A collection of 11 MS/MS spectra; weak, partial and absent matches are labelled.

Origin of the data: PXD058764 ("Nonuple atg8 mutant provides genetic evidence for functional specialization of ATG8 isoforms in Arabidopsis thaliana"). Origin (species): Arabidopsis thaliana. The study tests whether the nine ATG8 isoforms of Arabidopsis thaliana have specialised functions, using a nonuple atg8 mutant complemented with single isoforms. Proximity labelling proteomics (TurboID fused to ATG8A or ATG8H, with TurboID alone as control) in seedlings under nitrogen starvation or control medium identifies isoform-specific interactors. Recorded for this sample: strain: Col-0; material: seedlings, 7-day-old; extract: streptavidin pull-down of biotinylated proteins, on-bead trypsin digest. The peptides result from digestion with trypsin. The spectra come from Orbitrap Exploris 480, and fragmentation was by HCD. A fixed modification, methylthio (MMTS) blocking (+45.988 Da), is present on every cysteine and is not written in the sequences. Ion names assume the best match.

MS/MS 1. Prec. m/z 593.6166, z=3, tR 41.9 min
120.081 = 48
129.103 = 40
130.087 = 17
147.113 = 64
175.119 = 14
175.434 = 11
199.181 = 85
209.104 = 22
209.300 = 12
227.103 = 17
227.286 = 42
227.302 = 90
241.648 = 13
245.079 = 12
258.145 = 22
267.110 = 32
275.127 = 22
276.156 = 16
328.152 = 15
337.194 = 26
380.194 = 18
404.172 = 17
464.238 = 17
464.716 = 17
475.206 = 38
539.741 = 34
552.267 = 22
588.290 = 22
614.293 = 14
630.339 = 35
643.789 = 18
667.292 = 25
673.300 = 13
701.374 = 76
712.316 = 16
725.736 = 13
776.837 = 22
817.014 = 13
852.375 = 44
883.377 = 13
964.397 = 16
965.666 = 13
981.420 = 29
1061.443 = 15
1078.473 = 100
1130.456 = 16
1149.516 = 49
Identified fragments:
120.081  F immonium
129.103  y1-H2O+
130.087  y1-NH3+
147.113  y1+
199.181  a2+
209.104  internal HA
227.103  internal PE
245.079  internal DE
258.145  y2-H2O+
267.110  internal EH
275.127  internal HH
276.156  y2+
380.194  internal LEH
404.172  internal EHH
464.238  b8++
475.206  internal EHHA
539.741  y9++
552.267  y4+
614.293  b11++
630.339  b5+
643.789  y11++
667.292  y5+
701.374  b6+
712.316  y12++
776.837  y13++
852.375  y7+
964.397  y8-NH3+
981.420  y8+
1061.443  y9-NH3+
1078.473  y9+
1149.516  y10+
Leading candidate: LLEHHAPENADEFEK - 99%
Precursor mass error: +0.5 ppm | Measured neutral mass: 1777.828 Da

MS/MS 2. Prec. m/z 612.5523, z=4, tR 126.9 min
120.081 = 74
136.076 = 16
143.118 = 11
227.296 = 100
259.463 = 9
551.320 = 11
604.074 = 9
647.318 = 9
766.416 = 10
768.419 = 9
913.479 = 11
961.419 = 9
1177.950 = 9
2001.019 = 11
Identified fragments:
120.081  F immonium
136.076  Y immonium
551.320  y5+
766.416  y7+
913.479  y8+
Leading candidate: IPHGFYETEIEAFFSQFGTVK - 60%
Measured neutral mass: 2446.180 Da

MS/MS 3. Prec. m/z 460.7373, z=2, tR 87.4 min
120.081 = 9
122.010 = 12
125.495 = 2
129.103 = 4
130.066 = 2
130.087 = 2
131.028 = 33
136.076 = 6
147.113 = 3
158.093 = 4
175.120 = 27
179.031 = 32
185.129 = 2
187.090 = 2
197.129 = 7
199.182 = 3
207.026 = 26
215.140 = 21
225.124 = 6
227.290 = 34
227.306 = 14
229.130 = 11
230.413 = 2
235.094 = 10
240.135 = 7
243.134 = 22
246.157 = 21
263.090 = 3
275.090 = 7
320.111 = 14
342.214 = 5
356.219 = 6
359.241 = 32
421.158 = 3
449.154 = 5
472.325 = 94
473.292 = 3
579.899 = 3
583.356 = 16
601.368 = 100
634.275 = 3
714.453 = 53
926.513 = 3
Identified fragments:
158.093  y1-NH3+
175.120  y1+
179.031  a2+
185.129  internal LA
207.026  b2+
215.140  internal LE-CO
225.124  internal LE-H2O
229.130  y2-NH3+
235.094  internal CL-CO
243.134  internal LE
246.157  y2+
263.090  internal CL
320.111  b3+
342.214  y3-NH3+
356.219  internal LEL
359.241  y3+
421.158  a4+
449.154  b4+
472.325  y4+
583.356  y5-H2O+
601.368  y5+
714.453  y6+
Leading candidate: GCLELLAR - 99%
Precursor mass error: -2.1 ppm | Measured neutral mass: 919.460 Da

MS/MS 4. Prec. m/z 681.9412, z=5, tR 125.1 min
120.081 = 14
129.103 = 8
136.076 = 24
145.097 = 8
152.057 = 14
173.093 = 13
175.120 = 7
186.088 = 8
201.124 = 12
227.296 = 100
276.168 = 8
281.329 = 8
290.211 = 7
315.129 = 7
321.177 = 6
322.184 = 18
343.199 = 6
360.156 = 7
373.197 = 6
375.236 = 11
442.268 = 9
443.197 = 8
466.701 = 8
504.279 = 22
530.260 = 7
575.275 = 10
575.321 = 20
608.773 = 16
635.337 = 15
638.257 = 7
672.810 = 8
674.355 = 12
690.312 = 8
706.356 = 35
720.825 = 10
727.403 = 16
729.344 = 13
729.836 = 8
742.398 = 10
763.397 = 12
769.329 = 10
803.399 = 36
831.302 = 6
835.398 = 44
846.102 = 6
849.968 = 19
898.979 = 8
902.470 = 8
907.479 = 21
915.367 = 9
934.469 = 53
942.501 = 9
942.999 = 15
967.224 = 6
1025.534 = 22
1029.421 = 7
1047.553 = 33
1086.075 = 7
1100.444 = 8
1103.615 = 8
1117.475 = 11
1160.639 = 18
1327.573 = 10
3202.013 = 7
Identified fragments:
120.081  F immonium
136.076  Y immonium
175.120  y1+
276.168  y2+
315.129  internal ADQ
375.236  y3+
504.279  y4+
575.321  y5+
674.355  b6+
706.356  y6+
742.398  y13-H2O++
803.399  b7+
835.398  y7+
902.470  b8+
934.469  y8+
1047.553  y9+
1160.639  y10+
Leading candidate: IADQFVEVPGGTNNNNYANVQLIVEMAEVTR - 90%
Precursor mass error: +0.7 ppm | Measured neutral mass: 3404.670 Da

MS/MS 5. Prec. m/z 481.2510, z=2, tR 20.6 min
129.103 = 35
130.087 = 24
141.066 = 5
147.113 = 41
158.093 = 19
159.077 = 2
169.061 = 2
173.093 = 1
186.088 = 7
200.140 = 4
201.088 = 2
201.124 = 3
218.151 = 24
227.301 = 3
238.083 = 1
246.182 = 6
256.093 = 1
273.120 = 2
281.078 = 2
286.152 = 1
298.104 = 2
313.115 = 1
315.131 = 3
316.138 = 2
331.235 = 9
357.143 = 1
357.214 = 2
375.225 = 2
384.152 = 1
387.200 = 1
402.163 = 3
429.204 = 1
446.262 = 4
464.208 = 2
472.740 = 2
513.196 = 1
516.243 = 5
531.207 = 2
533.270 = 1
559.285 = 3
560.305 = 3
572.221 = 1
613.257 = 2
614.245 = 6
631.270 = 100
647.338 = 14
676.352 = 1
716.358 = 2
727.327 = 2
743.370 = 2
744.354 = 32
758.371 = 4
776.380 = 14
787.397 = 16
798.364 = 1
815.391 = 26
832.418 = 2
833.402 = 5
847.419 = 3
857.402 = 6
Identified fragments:
129.103  y1-H2O+
130.087  y1-NH3+
147.113  y1+
200.140  y2-H2O+
201.124  y2-NH3+
218.151  y2+
286.152  b2+
316.138  b5++
331.235  y3+
387.200  b3+
446.262  y4+
472.740  prec-NH3++
516.243  b4+
613.257  b5-H2O+
614.245  b5-NH3+
631.270  b5+
676.352  y6+
716.358  a6+
727.327  b6-NH3+
744.354  b6+
787.397  a7+
798.364  b7-NH3+
815.391  b7+
Leading candidate: RETEDIAK - 99%
Precursor mass error: -0.2 ppm | Measured neutral mass: 960.487 Da

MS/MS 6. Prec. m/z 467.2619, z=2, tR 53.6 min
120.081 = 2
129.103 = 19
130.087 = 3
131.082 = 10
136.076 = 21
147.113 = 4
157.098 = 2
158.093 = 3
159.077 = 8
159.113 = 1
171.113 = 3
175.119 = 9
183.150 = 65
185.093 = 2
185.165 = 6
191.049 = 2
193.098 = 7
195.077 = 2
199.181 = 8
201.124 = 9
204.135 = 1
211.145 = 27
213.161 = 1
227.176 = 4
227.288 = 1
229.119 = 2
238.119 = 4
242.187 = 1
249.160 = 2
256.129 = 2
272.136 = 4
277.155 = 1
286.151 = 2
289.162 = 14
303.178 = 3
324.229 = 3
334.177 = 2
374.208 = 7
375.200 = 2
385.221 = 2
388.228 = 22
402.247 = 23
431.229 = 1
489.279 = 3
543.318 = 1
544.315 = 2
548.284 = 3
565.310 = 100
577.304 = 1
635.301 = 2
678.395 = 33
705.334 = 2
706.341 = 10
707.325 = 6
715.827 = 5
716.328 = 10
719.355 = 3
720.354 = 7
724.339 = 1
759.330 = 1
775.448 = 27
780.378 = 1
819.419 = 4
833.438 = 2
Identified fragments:
131.082  a2+
136.076  Y immonium
157.098  internal SP-CO
158.093  y1-NH3+
159.077  b2+
171.113  internal LG
175.119  y1+
183.150  internal PI-CO
185.093  internal SP
211.145  internal PI
238.119  b3-H2O+
249.160  internal IY-CO
256.129  b3+
272.136  y3-NH3+
277.155  internal IY
289.162  y3+
334.177  internal YLG
374.208  internal PIY
385.221  y4-NH3+
388.228  y7++
402.247  y4+
544.315  internal PIYLG
548.284  y5-NH3+
565.310  y5+
678.395  y6+
775.448  y7+
Leading candidate: ASPIYLGGR - 99%
Precursor mass error: +1.4 ppm | Measured neutral mass: 932.509 Da

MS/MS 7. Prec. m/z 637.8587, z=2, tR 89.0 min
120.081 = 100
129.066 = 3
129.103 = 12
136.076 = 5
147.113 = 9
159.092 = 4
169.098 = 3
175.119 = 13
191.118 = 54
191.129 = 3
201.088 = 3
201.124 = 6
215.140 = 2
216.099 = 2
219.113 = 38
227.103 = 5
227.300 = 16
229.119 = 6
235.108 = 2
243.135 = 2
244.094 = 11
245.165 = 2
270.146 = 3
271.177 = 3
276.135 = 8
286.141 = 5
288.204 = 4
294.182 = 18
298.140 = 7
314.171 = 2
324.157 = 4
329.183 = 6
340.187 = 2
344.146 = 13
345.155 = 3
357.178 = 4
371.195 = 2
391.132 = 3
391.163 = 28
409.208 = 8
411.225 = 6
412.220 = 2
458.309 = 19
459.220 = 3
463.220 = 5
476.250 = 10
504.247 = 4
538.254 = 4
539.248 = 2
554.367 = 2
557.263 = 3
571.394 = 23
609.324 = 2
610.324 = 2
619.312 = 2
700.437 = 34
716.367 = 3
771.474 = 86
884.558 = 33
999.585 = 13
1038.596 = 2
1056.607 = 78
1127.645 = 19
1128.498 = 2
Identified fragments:
120.081  F immonium
129.066  internal AG
175.119  y1+
191.118  a2+
201.088  internal AE
201.124  internal DI-CO
215.140  internal EI-CO
219.113  b2+
229.119  internal DI
243.135  internal EI
244.094  internal AGD
271.177  y2-NH3+
276.135  b3+
286.141  internal GDI
288.204  y2+
314.171  internal IAE
357.178  internal AGDI
371.195  internal AEIG
391.163  b4+
458.309  y4+
476.250  a5+
504.247  b5+
554.367  y5-NH3+
571.394  y5+
700.437  y6+
771.474  y7+
884.558  y8+
999.585  y9+
1038.596  y10-H2O+
1056.607  y10+
1127.645  y11+
Leading candidate: FAGDIAEIGIIR - 99%
Precursor mass error: -0.1 ppm | Measured neutral mass: 1273.703 Da

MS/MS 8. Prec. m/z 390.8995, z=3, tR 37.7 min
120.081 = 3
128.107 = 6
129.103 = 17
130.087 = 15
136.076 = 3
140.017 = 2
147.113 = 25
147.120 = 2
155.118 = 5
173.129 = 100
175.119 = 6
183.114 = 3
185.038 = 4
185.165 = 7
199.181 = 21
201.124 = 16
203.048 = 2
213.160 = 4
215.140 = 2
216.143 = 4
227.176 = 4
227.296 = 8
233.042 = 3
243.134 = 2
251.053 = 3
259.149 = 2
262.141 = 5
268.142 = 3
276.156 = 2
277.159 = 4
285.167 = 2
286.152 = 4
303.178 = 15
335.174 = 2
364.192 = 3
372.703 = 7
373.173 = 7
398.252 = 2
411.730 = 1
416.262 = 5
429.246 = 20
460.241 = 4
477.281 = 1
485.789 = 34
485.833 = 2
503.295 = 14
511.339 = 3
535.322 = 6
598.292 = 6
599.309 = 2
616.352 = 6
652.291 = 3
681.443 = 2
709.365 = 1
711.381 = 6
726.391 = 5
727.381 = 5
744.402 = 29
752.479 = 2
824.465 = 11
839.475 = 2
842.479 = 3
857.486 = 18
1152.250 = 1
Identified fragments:
129.103  y1-H2O+
130.087  y1-NH3+
147.113  y1+
173.129  a2+
183.114  b2-H2O+
185.165  internal VL-CO
199.181  internal LL-CO
201.124  b2+
213.160  internal VL
227.176  internal LL
262.141  y2+
285.167  internal QR
364.192  y6-NH3++
372.703  y6++
398.252  internal LQR
429.246  y7++
460.241  y4+
485.789  y8++
511.339  internal LLQR
535.322  y9++
726.391  y6-H2O+
727.381  y6-NH3+
744.402  y6+
839.475  y7-H2O+
857.486  y7+
Leading candidate: TVLLQRPTDK - 99%
Precursor mass error: -0.1 ppm | Measured neutral mass: 1169.677 Da

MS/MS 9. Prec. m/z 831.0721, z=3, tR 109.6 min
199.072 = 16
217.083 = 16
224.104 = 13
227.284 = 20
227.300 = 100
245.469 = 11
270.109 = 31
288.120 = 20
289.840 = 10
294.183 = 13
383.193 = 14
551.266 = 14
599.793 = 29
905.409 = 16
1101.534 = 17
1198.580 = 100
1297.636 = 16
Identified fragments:
199.072  b2-H2O+
217.083  b2+
270.109  b3-H2O+
288.120  b3+
294.183  y2+
383.193  b4-H2O+
551.266  y9++
599.793  y10++
1101.534  y9+
1198.580  y10+
1297.636  y11+
Leading candidate: ESALMSELSFVVPPDHETLDFK - 90%
Precursor mass error: -1.8 ppm | Measured neutral mass: 2490.194 Da

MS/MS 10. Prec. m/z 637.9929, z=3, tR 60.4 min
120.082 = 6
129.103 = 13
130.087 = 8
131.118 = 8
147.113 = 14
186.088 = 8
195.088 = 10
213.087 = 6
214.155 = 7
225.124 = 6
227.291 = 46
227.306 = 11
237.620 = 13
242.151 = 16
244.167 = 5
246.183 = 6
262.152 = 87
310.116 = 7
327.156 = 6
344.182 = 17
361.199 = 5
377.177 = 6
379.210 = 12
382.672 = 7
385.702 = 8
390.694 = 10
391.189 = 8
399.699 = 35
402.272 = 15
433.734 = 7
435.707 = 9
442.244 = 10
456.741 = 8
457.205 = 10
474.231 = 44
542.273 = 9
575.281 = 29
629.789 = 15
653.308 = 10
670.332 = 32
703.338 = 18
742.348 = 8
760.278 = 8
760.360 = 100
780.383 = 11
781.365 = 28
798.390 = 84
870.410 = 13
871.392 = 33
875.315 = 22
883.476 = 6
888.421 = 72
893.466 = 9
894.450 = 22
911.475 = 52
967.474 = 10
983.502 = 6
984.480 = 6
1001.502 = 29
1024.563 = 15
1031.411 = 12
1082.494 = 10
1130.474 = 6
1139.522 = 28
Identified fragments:
186.088  internal QG
213.087  internal PD
214.155  a2+
225.124  b2-NH3+
237.620  y4++
242.151  b2+
262.152  y2+
327.156  b5-NH3++
361.199  b3-H2O+
377.177  y3+
379.210  b3+
390.694  b6-H2O++
391.189  b6-NH3++
399.699  b6++
435.707  y8-H2O++
457.205  y4-NH3+
474.231  y4+
542.273  b4+
575.281  y5+
653.308  b5-NH3+
670.332  b5+
703.338  y6+
742.348  y7-H2O+
760.360  y7+
780.383  b6-H2O+
781.365  b6-NH3+
798.390  b6+
870.410  y8-H2O+
871.392  y8-NH3+
883.476  a7+
888.421  y8+
893.466  b7-H2O+
894.450  b7-NH3+
911.475  b7+
983.502  y9-H2O+
984.480  y9-NH3+
1001.502  y9+
1024.563  b8+
Leading candidate: QLHYQQILQGQTPDSR - 99%
Precursor mass error: -1.6 ppm | Measured neutral mass: 1910.957 Da

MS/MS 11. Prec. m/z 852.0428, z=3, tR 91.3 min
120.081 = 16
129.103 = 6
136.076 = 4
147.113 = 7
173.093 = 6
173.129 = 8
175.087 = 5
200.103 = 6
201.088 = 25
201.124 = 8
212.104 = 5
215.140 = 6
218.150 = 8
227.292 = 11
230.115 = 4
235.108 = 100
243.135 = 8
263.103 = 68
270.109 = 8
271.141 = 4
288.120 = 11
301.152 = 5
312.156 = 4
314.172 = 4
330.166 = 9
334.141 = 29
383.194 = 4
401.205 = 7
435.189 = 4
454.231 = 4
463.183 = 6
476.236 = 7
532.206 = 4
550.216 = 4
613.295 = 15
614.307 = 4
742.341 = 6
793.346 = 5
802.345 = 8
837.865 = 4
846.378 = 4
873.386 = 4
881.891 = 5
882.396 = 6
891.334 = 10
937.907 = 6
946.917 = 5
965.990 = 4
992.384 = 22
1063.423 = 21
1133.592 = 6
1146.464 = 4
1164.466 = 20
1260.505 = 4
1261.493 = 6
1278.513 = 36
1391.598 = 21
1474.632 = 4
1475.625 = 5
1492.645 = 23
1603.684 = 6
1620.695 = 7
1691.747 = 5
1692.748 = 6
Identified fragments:
120.081  F immonium
129.103  y1-H2O+
147.113  y1+
173.093  internal TA
200.103  internal AQ
201.088  internal AE
201.124  y2-NH3+
212.104  internal QT-H2O
215.140  internal TL
218.150  y2+
230.115  internal QT
235.108  a2+
243.135  internal LE
263.103  b2+
270.109  internal AES-H2O
271.141  internal AAQ
288.120  internal AES
301.152  internal AQT
314.172  internal LEA
330.166  y3-NH3+
334.141  b3+
401.205  internal AESL
435.189  a4+
463.183  b4+
476.236  y4+
550.216  b5+
613.295  y5+
742.341  y6+
802.345  y14-NH3++
837.865  y15-NH3++
846.378  y15++
873.386  y16-NH3++
881.891  y16++
882.396  y16++ isotope
891.334  y7+
937.907  y17-NH3++
992.384  y8+
1063.423  y9+
1146.464  y10-H2O+
1164.466  y10+
1260.505  y11-H2O+
1261.493  y11-NH3+
1278.513  y11+
1391.598  y12+
1474.632  y13-H2O+
1475.625  y13-NH3+
1492.645  y13+
1603.684  y14-NH3+
1620.695  y14+
1691.747  y15+
1692.748  y15+ isotope
Leading candidate: DFAESLEAAQTLNTATCEHEEAK - 99%
Precursor mass error: +2.6 ppm | Measured neutral mass: 2553.107 Da